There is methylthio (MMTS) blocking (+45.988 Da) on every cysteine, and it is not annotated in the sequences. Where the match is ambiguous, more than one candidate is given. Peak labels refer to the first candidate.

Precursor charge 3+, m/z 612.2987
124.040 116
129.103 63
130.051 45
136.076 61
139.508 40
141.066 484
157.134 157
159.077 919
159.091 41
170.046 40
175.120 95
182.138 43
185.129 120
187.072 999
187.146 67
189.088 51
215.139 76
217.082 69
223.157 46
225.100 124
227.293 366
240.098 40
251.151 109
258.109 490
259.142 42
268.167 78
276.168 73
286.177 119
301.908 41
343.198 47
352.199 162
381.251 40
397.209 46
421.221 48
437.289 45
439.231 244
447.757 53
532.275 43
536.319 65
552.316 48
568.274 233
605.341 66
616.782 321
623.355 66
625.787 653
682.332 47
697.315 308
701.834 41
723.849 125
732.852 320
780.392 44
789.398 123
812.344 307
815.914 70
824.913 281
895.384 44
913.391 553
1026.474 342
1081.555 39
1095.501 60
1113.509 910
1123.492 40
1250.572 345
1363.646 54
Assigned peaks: immonium Y at 136.076 | AI-CO internal at 157.134 | a2 at 159.077 | y1 at 175.120 | AI internal at 185.129 | b2 at 187.072 | IT-CO internal at 187.146 | TD-CO internal at 189.088 | IT internal at 215.139 | TD internal at 217.082 | LH-CO internal at 223.157 | HS internal at 225.100 | b3-H2O at 240.098 | LH internal at 251.151 | b3 at 258.109 | y2-NH3 at 259.142 | AIT-H2O internal at 268.167 | y2 at 276.168 | AIT internal at 286.177 | TLH internal at 352.199 | y3-H2O at 421.221 | y3 at 439.231 | y4 at 568.274 | y10-H2O++ at 616.782 | y10++ at 625.787 | y11++ at 682.332 | y5 at 697.315 | y12-H2O++ at 723.849 | y12++ at 732.852 | y13-H2O++ at 780.392 | y13++ at 789.398 | y6 at 812.344 | y14-H2O++ at 815.914 | y14++ at 824.913 | y7-H2O at 895.384 | y7 at 913.391 | y8 at 1026.474 | y9-H2O at 1095.501 | y9 at 1113.509 | y10 at 1250.572 | y11 at 1363.646
Best hit: GEAITLHSITDEEYTR (weak); or GEAITIHSITDEEYTR (weak)
I/L variants: identical fragment masses.
Precursor neutral mass: 1833.874 Da

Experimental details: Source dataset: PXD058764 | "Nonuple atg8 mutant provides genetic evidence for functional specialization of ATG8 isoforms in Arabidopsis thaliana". The sample originates from Arabidopsis thaliana. Recorded for this sample: strain: Col-0; material: seedlings, 7-day-old; extract: streptavidin pull-down of biotinylated proteins, on-bead trypsin digest. enzyme=trypsin. Run on Orbitrap Exploris 480, fragmented with HCD.